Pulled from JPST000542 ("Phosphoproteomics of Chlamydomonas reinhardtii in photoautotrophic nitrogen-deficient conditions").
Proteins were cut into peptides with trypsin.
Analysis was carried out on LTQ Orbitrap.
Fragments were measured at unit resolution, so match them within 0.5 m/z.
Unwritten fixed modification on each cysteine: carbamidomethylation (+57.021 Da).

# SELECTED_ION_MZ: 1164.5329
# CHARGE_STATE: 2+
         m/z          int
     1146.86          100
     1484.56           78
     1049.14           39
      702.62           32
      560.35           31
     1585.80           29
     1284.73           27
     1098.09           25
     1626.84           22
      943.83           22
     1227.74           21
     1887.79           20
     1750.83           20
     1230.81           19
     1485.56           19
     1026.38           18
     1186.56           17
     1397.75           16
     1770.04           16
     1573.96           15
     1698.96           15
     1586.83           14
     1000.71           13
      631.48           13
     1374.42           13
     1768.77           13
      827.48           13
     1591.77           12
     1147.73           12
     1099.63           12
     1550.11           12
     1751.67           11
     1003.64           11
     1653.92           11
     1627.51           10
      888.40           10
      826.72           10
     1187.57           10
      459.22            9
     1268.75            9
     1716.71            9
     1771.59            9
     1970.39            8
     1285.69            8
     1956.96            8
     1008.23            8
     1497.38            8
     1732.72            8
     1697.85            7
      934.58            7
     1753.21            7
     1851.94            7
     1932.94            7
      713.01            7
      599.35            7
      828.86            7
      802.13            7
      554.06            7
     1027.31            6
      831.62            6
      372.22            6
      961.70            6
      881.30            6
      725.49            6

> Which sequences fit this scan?
NVVESTLTSLNS(ph)DGEAATSQPK (98%)

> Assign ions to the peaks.
372.22 y3 | 459.22 y4 | 560.35 y5 | 631.48 y6 | 702.62 y7 | 831.62 y8 | 888.40 y9 | 1003.64 y10 | 1284.73 y12 | 1397.75 y13 | 1484.56 y14 | 1585.80 y15 | 1698.96 y16 | 1626.84 b15 | 1697.85 b16 | 1768.77 b17 | 1956.96 b19 | 1186.56 y12-98 | 1049.14 y20-18^2+ | 725.49 b7-18 | 826.72 b8-18 | 827.48 b8-17 | 1227.74 b12-98 | 1750.83 b17-18 | 1851.94 b18-18 | 1187.57 y12-98 13C | 1285.69 y12 13C | 1485.56 y14 13C | 1586.83 y15 13C | 1751.67 b17-18 13C

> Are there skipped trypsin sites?
The peptide contains none.